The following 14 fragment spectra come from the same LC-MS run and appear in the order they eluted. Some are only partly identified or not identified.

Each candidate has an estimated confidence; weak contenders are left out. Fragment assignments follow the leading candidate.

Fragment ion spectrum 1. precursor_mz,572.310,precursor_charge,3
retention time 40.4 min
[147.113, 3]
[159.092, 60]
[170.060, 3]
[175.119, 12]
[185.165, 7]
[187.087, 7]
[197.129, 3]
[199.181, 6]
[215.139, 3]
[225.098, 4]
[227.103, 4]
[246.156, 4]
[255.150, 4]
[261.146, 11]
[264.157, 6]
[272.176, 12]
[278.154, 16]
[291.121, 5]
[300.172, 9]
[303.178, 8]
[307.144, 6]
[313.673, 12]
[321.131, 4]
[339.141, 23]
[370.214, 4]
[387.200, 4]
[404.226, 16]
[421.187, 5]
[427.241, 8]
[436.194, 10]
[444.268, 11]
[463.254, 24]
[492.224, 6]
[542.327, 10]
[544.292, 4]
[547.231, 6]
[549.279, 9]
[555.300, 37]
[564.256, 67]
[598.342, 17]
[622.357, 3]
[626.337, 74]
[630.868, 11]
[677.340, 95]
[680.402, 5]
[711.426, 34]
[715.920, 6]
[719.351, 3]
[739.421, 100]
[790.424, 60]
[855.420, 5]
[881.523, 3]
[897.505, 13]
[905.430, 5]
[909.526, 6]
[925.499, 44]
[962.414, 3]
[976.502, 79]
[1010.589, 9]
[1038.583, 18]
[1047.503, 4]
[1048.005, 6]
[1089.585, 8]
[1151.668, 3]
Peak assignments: y1 +R (175.12); y2 +A (246.16); y3 +G (303.18); y4 +T (404.23); y5 +C[Carbamidomethyl] (564.26); y6 +L (677.34); y7 +L (790.42); y8 +W (976.50); y9 +I (1089.59); b3 +[Carbamidomethyl]-RVN (427.24); b4 +Q (555.30); b4 2+ (278.15); b5 +A (626.34); b5 2+ (313.67); b6 +I (739.42); b6 2+ (370.21); b7 +W (925.50); b7 2+ (463.25); b8 +L (1038.58); b9 +L (1151.67); y4-NH3 (387.20); y5-NH3 (547.23); a5 (598.34); a6 (711.43); a7 (897.51); a8 (1010.59); int IW-CO (272.18); int IW (300.17); imm. W (159.09)
Sequence: [Carbamidomethyl]-RVNQAIWLLC[Carbamidomethyl]TGAR
Certainty: 50%
Close rivals: [Carbamidomethyl]-RVNQAIWLIC[Carbamidomethyl]TGAR (confidence 15%); something else (confidence 35%)

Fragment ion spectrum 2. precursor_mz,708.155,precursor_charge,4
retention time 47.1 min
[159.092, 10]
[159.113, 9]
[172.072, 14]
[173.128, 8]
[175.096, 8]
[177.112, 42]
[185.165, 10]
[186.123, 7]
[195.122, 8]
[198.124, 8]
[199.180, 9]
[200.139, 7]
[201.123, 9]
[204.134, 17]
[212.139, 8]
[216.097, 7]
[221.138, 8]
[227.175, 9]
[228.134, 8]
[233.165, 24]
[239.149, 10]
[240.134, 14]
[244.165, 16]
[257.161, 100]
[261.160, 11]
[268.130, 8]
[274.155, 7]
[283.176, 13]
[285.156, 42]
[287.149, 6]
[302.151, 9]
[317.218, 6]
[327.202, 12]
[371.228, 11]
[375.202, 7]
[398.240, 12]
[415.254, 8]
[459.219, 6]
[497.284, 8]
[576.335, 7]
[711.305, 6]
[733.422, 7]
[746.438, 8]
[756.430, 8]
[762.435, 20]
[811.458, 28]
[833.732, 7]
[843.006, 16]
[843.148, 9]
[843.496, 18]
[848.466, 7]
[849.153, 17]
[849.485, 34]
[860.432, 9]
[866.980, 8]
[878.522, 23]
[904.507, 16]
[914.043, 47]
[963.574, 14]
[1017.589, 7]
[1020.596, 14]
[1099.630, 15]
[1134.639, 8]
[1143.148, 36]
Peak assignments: -
Sequence: no confident match

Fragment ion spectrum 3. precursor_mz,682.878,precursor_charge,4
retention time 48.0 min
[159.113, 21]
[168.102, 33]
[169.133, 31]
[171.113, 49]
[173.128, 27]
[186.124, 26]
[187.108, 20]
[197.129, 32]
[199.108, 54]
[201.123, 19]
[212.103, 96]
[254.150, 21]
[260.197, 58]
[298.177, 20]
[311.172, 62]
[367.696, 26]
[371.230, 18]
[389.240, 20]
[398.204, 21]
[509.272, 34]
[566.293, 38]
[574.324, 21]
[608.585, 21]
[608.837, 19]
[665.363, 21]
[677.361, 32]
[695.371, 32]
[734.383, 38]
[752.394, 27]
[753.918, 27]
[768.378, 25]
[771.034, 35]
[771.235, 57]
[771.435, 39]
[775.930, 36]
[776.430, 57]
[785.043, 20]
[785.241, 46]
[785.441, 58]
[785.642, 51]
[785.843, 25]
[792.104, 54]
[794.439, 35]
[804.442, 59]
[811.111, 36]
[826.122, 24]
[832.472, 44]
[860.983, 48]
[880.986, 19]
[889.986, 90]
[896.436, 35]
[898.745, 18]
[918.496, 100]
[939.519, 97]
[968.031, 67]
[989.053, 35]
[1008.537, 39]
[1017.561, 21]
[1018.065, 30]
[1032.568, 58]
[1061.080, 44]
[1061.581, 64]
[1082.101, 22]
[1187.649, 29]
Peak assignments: -
Sequence: no confident match

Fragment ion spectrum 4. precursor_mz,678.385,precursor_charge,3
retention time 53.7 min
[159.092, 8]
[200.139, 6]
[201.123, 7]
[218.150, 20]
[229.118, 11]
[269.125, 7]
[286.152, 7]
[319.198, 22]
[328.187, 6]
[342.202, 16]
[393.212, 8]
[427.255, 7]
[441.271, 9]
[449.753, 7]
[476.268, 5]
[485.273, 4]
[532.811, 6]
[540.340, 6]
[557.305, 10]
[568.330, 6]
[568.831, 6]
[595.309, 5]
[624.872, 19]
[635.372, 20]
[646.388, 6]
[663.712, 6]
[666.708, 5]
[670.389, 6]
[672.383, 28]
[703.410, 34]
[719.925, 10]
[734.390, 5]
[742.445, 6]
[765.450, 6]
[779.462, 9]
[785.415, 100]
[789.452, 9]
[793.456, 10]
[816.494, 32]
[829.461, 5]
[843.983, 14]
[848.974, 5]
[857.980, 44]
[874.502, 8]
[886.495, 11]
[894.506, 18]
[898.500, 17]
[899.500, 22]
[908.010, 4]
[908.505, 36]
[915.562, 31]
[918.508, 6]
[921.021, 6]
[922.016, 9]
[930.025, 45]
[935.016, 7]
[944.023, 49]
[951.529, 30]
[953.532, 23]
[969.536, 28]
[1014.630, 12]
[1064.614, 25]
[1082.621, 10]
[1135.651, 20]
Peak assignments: y2 +AK (218.15); y3 +T (319.20); y5 +FE (595.31); y6 +K[Trimethyl] (765.45); y7 +W (951.53); y7 2+ (476.27); y8 +L (1064.61); y8 2+ (532.81); y9 +A (1135.65); y9 2+ (568.33); y10 2+ +I (624.87); y13 2+ +TID (789.45); y15 2+ +GI (874.50); y16 3+ +R (635.37); b2 +ER (286.15); b5 +GIT (557.31); b6 +I (670.39); b7 +D (785.42); b7 2+ (393.21); b8 +I (898.50); b8 2+ (449.75); b9 +A (969.54); b9 2+ (485.27); b10 +L (1082.62); b12 2+ +WK[Trimethyl] (719.93); b13 2+ +F (793.46); b14 2+ +E (857.98); b15 2+ +T (908.51); b16 2+ +A (944.02); y2-H2O (200.14); y2-NH3 (201.12); b2-NH3 (269.13); b14-H2O 2+ (848.97); b15-H2O 2+ (899.50); b16-H2O 2+ (935.02); precursor-H2O 3+ (672.38); int ID (229.12); int IDI (342.20); imm. W (159.09); y9 2+ isotope (568.83)
Sequence: ERGITIDIALWK[Trimethyl]FETAK
Certainty: 90%
Close rivals: none
Formula: C95H153N23O26 | Share of listed intensity explained: 68% | Protein: Elongation factor 1-alpha 1 (eEF1alpha1, P08736) | Species: Drosophila melanogaster

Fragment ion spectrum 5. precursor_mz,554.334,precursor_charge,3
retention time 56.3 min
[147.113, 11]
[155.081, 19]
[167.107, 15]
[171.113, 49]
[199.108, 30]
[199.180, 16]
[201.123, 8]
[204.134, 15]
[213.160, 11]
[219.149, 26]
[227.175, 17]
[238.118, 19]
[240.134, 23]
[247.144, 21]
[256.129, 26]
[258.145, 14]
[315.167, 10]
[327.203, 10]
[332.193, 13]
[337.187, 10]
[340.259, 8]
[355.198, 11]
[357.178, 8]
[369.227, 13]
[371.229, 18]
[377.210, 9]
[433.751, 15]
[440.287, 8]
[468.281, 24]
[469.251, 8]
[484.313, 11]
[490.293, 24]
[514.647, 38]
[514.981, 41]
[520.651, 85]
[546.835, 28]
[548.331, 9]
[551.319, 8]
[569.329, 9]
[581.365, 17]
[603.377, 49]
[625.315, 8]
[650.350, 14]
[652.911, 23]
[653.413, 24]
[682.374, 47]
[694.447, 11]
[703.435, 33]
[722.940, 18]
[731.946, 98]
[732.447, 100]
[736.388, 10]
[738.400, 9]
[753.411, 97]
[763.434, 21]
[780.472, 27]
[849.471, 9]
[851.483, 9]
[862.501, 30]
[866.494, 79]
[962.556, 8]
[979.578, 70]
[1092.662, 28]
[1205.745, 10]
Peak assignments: y1 +K (147.11); y2 +G (204.13); y3 +Q (332.19); y4 +H (469.25); y6 +GR (682.37); y7 +A (753.41); y7 2+ (377.21); y8 +L (866.49); y8 2+ (433.75); y9 +L (979.58); y9 2+ (490.29); y10 +I (1092.66); y10 2+ (546.84); y11 +L (1205.75); y11 2+ (603.38); y12 2+ +V (652.91); y13 2+ +T (703.44); y14 2+ +G (731.95); y15 2+ +P (780.47); y15 3+ (520.65); b2 +TP (199.11); b3 +G (256.13); b4 +T (357.18); b6 +VL (569.33); y3-NH3 (315.17); y7-NH3 (736.39); y8-NH3 (849.47); y9-NH3 (962.56); y14-H2O 2+ (722.94); b3-H2O (238.12); b6-H2O (551.32); a2 (171.11); precursor-H2O 3+ (548.33); int PG (155.08); int LI-CO (199.18); int TV (201.12); int VL (213.16); int LI (227.18); int GTV-H2O (240.13); int GTV (258.15); int LIL (340.26); int PGTV (355.20); int GTVL (371.23); int PGTVL (468.28); int PGTVLI (581.37); y12 2+ isotope (653.41); y14 2+ isotope (732.45)
Sequence: TPGTVLILLAGRHQGK
Certainty: 99%
Close rivals: none
Formula: C74H129N23O20 | Share of listed intensity explained: 81% | Protein: Large ribosomal subunit protein eL6 (RpL6, Q9V9W3) | Species: Drosophila melanogaster

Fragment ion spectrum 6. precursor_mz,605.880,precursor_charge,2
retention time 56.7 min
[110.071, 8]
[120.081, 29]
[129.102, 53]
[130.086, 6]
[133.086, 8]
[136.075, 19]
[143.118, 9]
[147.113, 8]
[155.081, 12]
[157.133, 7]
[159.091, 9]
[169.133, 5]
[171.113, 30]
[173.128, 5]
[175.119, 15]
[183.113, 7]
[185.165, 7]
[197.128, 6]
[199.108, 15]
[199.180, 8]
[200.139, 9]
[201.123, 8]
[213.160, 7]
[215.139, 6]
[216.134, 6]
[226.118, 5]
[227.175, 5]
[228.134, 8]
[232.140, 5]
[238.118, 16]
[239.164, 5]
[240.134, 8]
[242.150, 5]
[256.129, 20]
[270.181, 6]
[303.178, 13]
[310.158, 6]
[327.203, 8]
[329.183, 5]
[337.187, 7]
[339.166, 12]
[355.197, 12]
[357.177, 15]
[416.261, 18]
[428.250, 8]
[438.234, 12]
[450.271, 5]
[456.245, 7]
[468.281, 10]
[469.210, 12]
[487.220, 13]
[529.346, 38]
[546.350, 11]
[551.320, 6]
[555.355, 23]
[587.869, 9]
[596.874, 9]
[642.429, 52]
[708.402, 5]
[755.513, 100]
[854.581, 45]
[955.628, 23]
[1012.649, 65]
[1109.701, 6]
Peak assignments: y1 +R (175.12); y2 +G (232.14); y3 +A (303.18); y4 +L (416.26); y5 +L (529.35); y6 +I (642.43); y7 +L (755.51); y8 +V (854.58); y9 +T (955.63); y10 +G (1012.65); y11 +P (1109.70); y11 2+ (555.36); b2 +TP (199.11); b3 +G (256.13); b4 +T (357.18); b5 +V (456.25); y11-H2O 2+ (546.35); b3-H2O (238.12); b4-H2O (339.17); b5-H2O (438.23); b6-H2O (551.32); a2 (171.11); a3 (228.13); a4 (329.18); a5 (428.25); precursor-H2O 2+ (596.87); int PG (155.08); int TV-CO (173.13); int TV-H2O (183.11); int VL-CO (185.17); int LI-CO (199.18); int TV (201.12); int VL (213.16); int LI (227.18); int LAG (242.15); int PGTV (355.20); int PGTVL (468.28)
Sequence: TPGTVLILLAGR
Certainty: 99%
Close rivals: none
Formula: C55H99N15O15 | Share of listed intensity explained: 71% | Protein: Large ribosomal subunit protein eL6 (RpL6, Q9V9W3) | Species: Drosophila melanogaster

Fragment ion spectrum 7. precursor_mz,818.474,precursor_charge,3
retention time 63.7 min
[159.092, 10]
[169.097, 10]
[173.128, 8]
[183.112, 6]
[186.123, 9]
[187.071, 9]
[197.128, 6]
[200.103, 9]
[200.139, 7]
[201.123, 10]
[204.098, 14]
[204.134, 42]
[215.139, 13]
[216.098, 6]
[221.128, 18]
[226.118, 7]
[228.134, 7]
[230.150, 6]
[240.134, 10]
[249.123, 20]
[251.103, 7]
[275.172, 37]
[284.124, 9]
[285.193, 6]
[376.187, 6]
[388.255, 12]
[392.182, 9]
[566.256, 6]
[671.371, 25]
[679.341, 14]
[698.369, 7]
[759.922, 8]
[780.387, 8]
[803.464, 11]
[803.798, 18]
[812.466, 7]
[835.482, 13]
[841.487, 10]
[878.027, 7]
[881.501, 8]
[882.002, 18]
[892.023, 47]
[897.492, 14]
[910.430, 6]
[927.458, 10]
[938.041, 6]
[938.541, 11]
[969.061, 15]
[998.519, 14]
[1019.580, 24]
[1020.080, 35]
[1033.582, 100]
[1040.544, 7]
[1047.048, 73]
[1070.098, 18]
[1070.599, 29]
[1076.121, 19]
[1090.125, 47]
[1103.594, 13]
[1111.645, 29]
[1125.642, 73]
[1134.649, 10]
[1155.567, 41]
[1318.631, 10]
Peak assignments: -
Sequence: unidentified

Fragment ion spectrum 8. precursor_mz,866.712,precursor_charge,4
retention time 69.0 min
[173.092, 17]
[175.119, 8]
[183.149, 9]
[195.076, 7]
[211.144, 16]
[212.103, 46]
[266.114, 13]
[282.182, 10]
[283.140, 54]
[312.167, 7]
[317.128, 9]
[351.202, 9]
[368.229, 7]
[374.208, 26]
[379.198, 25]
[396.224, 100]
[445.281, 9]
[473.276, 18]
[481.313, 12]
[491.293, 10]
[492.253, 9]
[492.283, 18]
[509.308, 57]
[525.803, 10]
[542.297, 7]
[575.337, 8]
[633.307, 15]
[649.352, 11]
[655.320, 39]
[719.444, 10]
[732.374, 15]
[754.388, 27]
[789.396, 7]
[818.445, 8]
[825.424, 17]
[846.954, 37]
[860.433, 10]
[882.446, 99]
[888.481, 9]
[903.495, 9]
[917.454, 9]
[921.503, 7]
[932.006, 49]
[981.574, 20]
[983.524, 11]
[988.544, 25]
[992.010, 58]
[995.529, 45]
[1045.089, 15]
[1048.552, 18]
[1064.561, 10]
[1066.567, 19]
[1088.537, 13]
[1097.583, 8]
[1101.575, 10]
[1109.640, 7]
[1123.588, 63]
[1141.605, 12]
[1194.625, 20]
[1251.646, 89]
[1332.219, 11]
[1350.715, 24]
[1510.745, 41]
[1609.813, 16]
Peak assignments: y1 +R (175.12); y15 2+ (818.45); y16 2+ +G (846.95); y17 2+ +I (903.50); y18 2+ +G (932.01); y19 2+ +L (988.54); y20 2+ +I (1045.09); y25 2+ (1332.22); y25 3+ (888.48); y26 3+ +V (921.50); y27 3+ +W (983.52); y29 3+ +DQ (1064.56); y30 3+ +V (1097.58); b2 +TA (173.09)
Sequence: TAVDQWVTEDTKILGIGSGSTVVYAVQRIAER via the M+1 peak
Certainty: 90%
Close rivals: none
Formula: C152H248N42O50 | Share of listed intensity explained: 16%

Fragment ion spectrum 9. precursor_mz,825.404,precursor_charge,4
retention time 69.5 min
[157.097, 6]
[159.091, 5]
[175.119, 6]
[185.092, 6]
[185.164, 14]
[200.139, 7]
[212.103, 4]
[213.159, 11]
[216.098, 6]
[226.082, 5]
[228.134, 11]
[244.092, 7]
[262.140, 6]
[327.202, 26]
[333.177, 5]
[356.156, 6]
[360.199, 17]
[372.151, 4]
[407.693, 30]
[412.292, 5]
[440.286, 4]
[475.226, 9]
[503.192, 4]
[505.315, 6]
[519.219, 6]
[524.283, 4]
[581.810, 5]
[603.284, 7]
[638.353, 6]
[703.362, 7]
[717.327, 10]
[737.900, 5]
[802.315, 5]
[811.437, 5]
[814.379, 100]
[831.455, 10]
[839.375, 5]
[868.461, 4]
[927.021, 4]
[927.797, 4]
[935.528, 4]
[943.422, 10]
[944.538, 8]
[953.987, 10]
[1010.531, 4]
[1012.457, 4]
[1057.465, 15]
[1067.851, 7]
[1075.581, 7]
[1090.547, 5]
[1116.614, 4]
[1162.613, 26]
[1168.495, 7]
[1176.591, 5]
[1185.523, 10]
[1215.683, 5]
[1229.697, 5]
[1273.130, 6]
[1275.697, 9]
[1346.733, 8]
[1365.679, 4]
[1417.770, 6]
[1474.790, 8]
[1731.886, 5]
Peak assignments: y1 +R (175.12); y7 (831.46); y10 +PYA (1162.61); y10 2+ (581.81); b2 +GV (157.10); b3 +A (228.13); b11 2+ (524.28); b14 +DRR (1474.79); b14 2+ (737.90); a3 (200.14)
Sequence: GVATAGKGYLEDRRPSSNC[Carbamidomethyl]DPYAVC[Carbamidomethyl]NAIVR via the M+2 peak
Certainty: 60%
Close rivals: something else (confidence 40%)

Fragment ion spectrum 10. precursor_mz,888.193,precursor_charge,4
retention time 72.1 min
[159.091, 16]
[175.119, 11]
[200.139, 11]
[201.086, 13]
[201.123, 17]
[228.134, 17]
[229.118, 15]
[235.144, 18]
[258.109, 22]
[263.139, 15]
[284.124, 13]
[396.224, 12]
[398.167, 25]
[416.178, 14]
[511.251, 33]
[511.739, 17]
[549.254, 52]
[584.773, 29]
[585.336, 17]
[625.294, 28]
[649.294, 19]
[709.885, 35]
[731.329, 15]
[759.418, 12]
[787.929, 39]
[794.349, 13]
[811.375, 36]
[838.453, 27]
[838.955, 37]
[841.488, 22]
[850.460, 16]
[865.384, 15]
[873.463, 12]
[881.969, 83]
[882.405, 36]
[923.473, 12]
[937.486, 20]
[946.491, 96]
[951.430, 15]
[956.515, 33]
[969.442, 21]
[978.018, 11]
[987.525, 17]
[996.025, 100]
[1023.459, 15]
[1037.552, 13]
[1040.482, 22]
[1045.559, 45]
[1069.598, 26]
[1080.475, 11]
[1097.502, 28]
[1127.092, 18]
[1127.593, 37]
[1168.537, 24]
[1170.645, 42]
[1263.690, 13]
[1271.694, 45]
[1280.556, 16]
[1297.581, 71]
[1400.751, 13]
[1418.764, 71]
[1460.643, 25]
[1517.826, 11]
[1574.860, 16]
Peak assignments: y5 (585.34); y7 +K[Carbamidomethyl]A (841.49); y8 +D (956.52); y9 +I (1069.60); y10 +T (1170.65); y11 +T (1271.69); y12 +F (1418.76); y12 2+ (709.89); y13 +V (1517.83); y13 2+ (759.42); y14 +G (1574.86); y14 2+ (787.93); y15 2+ +T (838.45); y16 2+ +S (881.97); y17 2+ +E (946.49); y18 2+ +V (996.03); y19 2+ +V (1045.56); y20 2+ +Y (1127.09); b3 +DPA (284.12); b4 +N (398.17); b5 +I (511.25); b6 +N (625.29); b7 +W (811.38); b8 +A (882.41); b9 +S (969.44); b10 +A (1040.48); b11 +G (1097.50); b12 +A (1168.54); b13 +E (1297.58); b14 +Y (1460.64); y12-H2O (1400.75); y16-NH3 2+ (873.46); y17-H2O 2+ (937.49); b7-NH3 (794.35); b8-NH3 (865.38); b9-H2O (951.43); b10-NH3 (1023.46); b11-NH3 (1080.48); b13-NH3 (1280.56); int NI-CO (200.14); int AE (201.09); int VE-CO (201.12); int NI (228.13); int VE (229.12); int YV-CO (235.14); int GAE (258.11); int YV (263.14); int PANI (396.22); imm. W (159.09); y15 2+ isotope (838.96); y20 2+ isotope (1127.59)
Sequence: DPANINWASAGAEYVVESTGVFTTIDK[Carbamidomethyl]ASTHLK
Certainty: 40%
Close rivals: PDANINWASAGAEYVVESTGVFTTIDK[Carbamidomethyl]ASTHLK (confidence 25%); something else (confidence 35%)

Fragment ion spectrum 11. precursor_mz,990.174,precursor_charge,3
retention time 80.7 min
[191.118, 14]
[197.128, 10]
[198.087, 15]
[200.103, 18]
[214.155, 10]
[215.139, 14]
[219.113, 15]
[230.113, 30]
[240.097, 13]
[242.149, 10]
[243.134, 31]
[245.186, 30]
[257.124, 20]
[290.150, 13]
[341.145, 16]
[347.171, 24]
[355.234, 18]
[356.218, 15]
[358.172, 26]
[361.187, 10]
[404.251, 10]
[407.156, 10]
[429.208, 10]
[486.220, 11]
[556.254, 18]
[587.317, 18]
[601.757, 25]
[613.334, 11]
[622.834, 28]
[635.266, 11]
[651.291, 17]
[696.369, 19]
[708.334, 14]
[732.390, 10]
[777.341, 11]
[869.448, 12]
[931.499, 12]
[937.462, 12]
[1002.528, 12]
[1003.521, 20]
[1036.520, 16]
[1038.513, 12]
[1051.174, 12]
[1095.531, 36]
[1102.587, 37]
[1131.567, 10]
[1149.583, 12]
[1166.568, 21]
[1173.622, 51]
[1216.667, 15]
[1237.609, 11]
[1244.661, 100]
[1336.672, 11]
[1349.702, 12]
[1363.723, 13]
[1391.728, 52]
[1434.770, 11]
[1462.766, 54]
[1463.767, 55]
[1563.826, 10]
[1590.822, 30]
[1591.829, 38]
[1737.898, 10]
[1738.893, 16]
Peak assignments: y2 +LL (245.19); b2 +LE (243.13); b3 +L (356.22); b8 (1003.52); b9 +V (1102.59); b10 +A (1173.62); b10 2+ (587.32); b11 +A (1244.66); b11 2+ (622.83); b12 +F (1391.73); b12 2+ (696.37); b13 +A (1462.77); b14 +Q (1590.82); b15 +F (1737.90); b15 2+ (869.45); y3-H2O (355.23); a2 (215.14); a11 (1216.67); a13 (1434.77); int AF-CO (191.12); int AQ (200.10); int QL-CO (214.16); int AF (219.11); int TQ (230.11); int QL (242.15); int QQ (257.12); int AAF (290.15); int FAQ (347.17); int TQQ (358.17); int AAFA (361.19); int FGSD (407.16); int ATQQ (429.21); b13 isotope (1463.77); b14 isotope (1591.83); b15 isotope (1738.89)
Sequence: LELAQYREVAAFAQFGSDLDAATQQLL
Certainty: 90%
Close rivals: none
Formula: C133H206N34O43 | Share of listed intensity explained: 69% | Protein: ATP synthase subunit alpha, mitochondrial (blw, P35381) | Species: Drosophila melanogaster

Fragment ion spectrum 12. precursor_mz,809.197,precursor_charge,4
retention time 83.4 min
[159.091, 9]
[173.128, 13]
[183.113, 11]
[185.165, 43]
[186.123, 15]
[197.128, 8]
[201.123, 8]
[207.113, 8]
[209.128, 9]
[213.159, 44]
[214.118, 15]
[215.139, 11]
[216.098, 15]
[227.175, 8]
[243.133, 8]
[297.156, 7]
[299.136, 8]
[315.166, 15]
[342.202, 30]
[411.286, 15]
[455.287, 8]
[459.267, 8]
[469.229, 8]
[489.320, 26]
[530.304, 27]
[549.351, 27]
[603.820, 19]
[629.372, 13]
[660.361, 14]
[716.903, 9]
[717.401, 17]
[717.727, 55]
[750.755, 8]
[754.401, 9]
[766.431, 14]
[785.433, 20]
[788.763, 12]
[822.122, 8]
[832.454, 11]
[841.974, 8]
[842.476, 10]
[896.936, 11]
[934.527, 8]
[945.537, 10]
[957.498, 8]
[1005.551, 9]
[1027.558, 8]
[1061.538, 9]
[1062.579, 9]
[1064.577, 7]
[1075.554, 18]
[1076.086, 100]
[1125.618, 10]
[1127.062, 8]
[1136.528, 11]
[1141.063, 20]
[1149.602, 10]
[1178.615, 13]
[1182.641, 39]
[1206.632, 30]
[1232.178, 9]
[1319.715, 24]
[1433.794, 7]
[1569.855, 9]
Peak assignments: y5 (459.27); y6 +A (530.30); y7 +V (629.37); y8 +H (766.43); y11 +PAA (1005.55); y12 +G (1062.58); y13 +S (1149.60); y14 +G (1206.63); y14 2+ (603.82); y15 +I (1319.72); y15 2+ (660.36); y16 2+ +L (716.90); y17 +H (1569.86); y17 2+ (785.43); y18 2+ +I (841.97); y21 2+ +Q[Deamidated]EI (1027.56); y22 2+ +P (1076.09); y22 3+ (717.73); y23 2+ +V (1125.62); y23 3+ (750.76); y24 2+ +N (1182.64); y24 3+ (788.76); y25 2+ +V (1232.18); b2 +LV (213.16); b3 +E (342.20); b4 +L (455.29); b7-NH3 (754.40); a2 (185.17); int TV-CO (173.13); int TV-H2O (183.11); int VN-CO (186.12); int VP (197.13); int TV (201.12); int VN (214.12); int LT (215.14); int TN (216.10); int II (227.18); int EL (243.13); int GPAA (297.16); int GSGP (299.14); int NTV (315.17); int PQ[Deamidated]EI (469.23); y18 2+ isotope (842.48)
Sequence: LVELTNTVNVPQ[Deamidated]EIIHLIGSGPAAHVAGVAGR
Certainty: 95%
Close rivals: none
Formula: C143H237N41O44 | Share of listed intensity explained: 75%

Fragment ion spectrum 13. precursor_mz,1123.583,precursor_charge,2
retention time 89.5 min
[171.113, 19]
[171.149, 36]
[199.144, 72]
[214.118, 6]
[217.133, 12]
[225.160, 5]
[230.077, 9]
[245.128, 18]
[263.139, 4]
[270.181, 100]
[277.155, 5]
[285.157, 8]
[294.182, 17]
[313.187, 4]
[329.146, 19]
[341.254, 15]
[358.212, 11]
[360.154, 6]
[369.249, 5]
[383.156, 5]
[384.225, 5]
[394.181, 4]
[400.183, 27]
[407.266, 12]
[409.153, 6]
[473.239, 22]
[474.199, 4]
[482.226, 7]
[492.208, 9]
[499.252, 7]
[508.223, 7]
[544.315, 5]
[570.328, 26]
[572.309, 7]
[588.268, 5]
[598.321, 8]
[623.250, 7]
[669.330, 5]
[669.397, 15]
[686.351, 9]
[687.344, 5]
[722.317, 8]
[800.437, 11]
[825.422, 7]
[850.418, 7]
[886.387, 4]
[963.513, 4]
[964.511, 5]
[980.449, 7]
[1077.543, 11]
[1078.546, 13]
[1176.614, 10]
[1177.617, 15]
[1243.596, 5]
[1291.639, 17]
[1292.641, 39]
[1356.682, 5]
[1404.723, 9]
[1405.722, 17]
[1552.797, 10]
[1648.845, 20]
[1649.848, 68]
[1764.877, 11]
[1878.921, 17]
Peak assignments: y2 +FK (294.18); y3 +L (407.27); y4 +Y (570.33); y5 +V (669.40); y6 +M (800.44); y8 +NY (1077.54); y9 +V (1176.61); y10 +D (1291.64); y11 +I (1404.72); y13 +PF (1648.85); b2 +VV (199.14); b3 +A (270.18); b4 +V (369.25); b6 +ND (598.32); y2-NH3 (277.16); b8-NH3 (825.42); a2 (171.15); a4 (341.25); int VA (171.11); int VN (214.12); int PF-CO (217.13); int ND (230.08); int PF (245.13); int VY (263.14); int AVN (285.16); int VND (329.15); int PFI (358.21); int DPF (360.15); int VAVN (384.23); int YMV (394.18); int AVND (400.18); int NYM (409.15); int DPFI (473.24); int NDPF (474.20); int DVNY (492.21); int VNYM (508.22); int PFIDV (572.31); int PFIDVN (686.35); y8 isotope (1078.55)
Sequence: VVAVNDPFIDVNYMVYLFK
Certainty: 99%
Close rivals: none
Formula: C108H160N22O28S | Share of listed intensity explained: 69%

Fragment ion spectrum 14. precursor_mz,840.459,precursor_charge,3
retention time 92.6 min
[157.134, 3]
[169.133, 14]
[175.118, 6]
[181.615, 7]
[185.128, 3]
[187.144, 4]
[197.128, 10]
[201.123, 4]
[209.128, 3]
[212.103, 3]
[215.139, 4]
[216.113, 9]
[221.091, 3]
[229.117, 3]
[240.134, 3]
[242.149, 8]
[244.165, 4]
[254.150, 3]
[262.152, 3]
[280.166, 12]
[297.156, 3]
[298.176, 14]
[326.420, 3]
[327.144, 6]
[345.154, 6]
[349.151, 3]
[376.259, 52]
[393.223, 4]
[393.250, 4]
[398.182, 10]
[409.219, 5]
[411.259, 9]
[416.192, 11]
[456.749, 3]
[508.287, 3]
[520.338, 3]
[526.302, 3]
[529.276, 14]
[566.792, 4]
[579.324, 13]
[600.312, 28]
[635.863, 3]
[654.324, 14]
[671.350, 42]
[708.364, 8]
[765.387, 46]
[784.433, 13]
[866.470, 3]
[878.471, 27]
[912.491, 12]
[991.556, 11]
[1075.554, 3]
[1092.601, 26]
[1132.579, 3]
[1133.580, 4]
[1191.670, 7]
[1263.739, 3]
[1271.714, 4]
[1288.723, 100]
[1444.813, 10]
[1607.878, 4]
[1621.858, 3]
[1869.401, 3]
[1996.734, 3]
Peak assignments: y1 +R (175.12); y2 +S (262.15); y3 +F (409.22); y4 +V (508.29); y5 +A (579.32); y6 +E (708.36); y7 +G (765.39); y8 +I (878.47); y9 +L (991.56); y10 +T (1092.60); y11 +V (1191.67); y12 +P (1288.72); y14 +GV (1444.81); y15 +Y (1607.88); b2 +[Carbamidomethyl]-WT (345.15); b3 +A (416.19); b4 +I (529.28); b5 +A (600.31); b6 +A (671.35); b7 +L (784.43); b8 +Q (912.49); b9 +Y (1075.55); b10 +G (1132.58); y12-H2O 2+ (635.86); b2-H2O (327.14); b3-H2O (398.18); a1 (216.11); int AI-CO (157.13); int VP-CO (169.13); int AI (185.13); int TL-CO (187.14); int VP (197.13); int VT (201.12); int TL (215.14); int YG (221.09); int LQ (242.15); int GVP (254.15); int PVT-H2O (280.17); int PVT (298.18); int QYG (349.15); int PVTL (411.26)
Sequence: [Carbamidomethyl]-WTAIAALQYGVPVTLIGEAVFSR
Certainty: 75%
Close rivals: something else (confidence 25%)

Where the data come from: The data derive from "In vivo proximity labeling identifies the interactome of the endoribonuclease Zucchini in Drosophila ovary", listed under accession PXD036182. This one is from Drosophila melanogaster. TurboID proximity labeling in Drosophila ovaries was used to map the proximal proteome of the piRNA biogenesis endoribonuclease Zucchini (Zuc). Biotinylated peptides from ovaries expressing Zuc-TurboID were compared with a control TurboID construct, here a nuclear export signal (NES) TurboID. Recorded for this sample: material: ovary; genotype: transgenic Zucchini-TurboID; treatment: bait: Zucchini-TurboID; extract: streptavidin-enriched biotinylated peptides. Protease for the digest: trypsin. Fragmentation: HCD; instrument: Orbitrap Eclipse.